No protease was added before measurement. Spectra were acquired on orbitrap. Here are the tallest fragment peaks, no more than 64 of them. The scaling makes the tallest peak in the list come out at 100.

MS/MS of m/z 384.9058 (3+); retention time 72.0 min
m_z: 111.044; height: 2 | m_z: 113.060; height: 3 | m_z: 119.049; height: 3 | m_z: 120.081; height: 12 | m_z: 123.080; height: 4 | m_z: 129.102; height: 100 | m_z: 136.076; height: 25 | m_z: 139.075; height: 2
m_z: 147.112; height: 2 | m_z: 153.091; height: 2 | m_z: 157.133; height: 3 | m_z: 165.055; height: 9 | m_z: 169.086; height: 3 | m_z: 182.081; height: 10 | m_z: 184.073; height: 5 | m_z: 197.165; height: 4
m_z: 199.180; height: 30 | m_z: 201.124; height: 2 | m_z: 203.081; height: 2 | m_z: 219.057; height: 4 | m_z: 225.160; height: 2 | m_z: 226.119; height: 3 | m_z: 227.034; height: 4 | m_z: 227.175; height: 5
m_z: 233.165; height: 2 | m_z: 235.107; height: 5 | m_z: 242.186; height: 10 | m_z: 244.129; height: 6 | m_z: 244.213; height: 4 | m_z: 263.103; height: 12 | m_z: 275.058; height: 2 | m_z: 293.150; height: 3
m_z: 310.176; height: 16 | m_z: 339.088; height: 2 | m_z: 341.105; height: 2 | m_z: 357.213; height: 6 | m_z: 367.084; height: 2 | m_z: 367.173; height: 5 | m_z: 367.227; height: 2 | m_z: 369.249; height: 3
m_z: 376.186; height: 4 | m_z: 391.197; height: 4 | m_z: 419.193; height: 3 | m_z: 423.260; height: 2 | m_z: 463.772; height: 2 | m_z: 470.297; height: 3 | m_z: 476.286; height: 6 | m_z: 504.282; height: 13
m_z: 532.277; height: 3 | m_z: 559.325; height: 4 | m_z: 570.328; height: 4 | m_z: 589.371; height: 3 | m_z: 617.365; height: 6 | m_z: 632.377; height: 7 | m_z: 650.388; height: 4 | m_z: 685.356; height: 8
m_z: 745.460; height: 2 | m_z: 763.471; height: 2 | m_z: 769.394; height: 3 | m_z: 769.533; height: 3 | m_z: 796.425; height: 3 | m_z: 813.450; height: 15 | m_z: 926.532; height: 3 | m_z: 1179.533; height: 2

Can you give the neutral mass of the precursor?
1151.696 Da, where the mass equals 3 times (m/z − 1.00728).

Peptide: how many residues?
Number of residues: 9.

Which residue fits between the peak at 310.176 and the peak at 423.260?
A residue mass of 113.084, that of leucine or isoleucine (L/I), matches the observed gap of 113.084.

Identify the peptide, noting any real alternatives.
LLLKDFLKY
Confidence: 0.99

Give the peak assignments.
120.081 immonium F
136.076 immonium Y
182.081 y1
199.180 a2
227.175 b2
293.150 y2-17
310.176 y2
357.213 b6-17^2
376.186 internal DFL
391.197 internal KDF
423.260 y3
463.772 y7^2
470.297 internal LLKD
504.282 internal LKDF
570.328 y4
685.356 y5
796.425 y6-17
813.450 y6
926.532 y7